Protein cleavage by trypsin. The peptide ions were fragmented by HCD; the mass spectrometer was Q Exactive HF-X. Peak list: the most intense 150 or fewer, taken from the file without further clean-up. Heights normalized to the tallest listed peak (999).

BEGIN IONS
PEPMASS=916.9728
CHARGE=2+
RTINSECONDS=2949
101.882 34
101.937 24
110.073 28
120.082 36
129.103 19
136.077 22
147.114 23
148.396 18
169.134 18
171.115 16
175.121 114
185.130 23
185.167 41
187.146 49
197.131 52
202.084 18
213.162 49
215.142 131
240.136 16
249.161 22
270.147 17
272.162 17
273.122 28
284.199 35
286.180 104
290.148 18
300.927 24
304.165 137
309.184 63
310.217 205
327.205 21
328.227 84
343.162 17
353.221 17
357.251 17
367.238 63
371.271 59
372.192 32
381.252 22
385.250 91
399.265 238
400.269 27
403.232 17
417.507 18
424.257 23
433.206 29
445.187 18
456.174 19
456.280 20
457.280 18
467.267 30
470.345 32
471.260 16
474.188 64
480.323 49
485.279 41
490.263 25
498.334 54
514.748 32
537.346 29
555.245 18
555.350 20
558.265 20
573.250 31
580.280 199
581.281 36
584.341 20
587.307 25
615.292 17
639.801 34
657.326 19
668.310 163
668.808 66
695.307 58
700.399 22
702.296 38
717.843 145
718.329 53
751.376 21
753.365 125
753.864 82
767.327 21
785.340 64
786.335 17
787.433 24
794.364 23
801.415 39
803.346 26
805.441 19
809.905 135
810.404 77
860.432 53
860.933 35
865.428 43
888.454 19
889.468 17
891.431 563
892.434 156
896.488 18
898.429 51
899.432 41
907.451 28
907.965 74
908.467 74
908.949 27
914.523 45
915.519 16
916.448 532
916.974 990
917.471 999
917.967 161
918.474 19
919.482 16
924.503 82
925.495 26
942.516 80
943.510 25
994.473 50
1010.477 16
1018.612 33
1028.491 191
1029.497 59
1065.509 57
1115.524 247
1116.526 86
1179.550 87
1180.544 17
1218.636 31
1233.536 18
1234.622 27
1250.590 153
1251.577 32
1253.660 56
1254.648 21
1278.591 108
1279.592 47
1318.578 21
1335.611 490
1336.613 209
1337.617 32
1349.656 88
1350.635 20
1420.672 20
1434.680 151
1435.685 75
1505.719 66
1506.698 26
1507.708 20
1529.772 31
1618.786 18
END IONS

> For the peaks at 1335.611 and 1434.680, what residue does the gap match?
Between the peaks lies a gap of 99.069, matching valine (V), for which the residue mass is 99.068.

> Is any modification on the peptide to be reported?
No reportable modification.

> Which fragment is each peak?
y(1) +R 175.121; y(2) +E 304.165; y(3) +E 433.206; y(4) +F 580.280; y(5) +D 695.307; y(7) +PV 891.431; y(8) +H 1028.491; y(8)++ 514.748; y(9) +S 1115.524; y(9)++ 558.265; y(10) +Y 1278.591; y(10)++ 639.801; y(11) +G 1335.611; y(11)++ 668.310; y(12) +V 1434.680; y(12)++ 717.843; y(13) +A 1505.719; y(13)++ 753.365; y(14)++ +L 809.905; y(15)++ +T 860.432; b(2) +LT 215.142; b(3) +L 328.227; b(4) +A 399.265; b(5) +V 498.334; b(9) 942.516; b(12) +PVD 1253.660; b(14) +FE 1529.772; y(8)-H2O 1010.477; y(11)-NH3 1318.578; b(2)-H2O 197.131; b(3)-H2O 310.217; b(4)-H2O 381.252; b(5)-H2O 480.323; b(6)-H2O 537.346; b(9)-H2O 924.503; a(2) 187.146; a(4) 371.271; a(9) 914.523; precursor-H2O++ 907.965; precursor++ 916.974; int AV 171.115; int LA 185.130; int LAV 284.199; int TLA 286.180; int TLAV 385.250; int GYSH 445.187; imm. H 110.073; imm. F 120.082; imm. Y 136.077; b(4) isotope 400.269; y(4) isotope 581.281; y(11)++ isotope 668.808; y(13)++ isotope 753.864; y(14)++ isotope 810.404; y(15)++ isotope 860.933; y(7) isotope 892.434; precursor-H2O++ isotope 908.467; a(9) isotope 915.519; precursor++ isotope 917.471; precursor++ 2nd isotope 917.967; precursor++ 3rd isotope 918.474; y(8) isotope 1029.497; y(9) isotope 1116.526; y(10) isotope 1279.592; y(11) isotope 1336.613; y(11) 2nd isotope 1337.617; y(12) isotope 1435.685

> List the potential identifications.
LTLAVGYSHPVDFEER (near certain)

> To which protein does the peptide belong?
Large ribosomal subunit protein uL6 (rplF, A0AB35G0C2, Leuconostoc gelidum), residues 103 to 118; the same sequence is also encoded elsewhere (other genes: 1).

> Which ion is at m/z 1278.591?
The peak at m/z 1278.591 belongs to y(10), i.e. the last 10 residues (YSHPVDFEER), charge 1+.

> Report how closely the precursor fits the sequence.
Since the calculated m/z is 916.9625, the error works out to +11.2 ppm.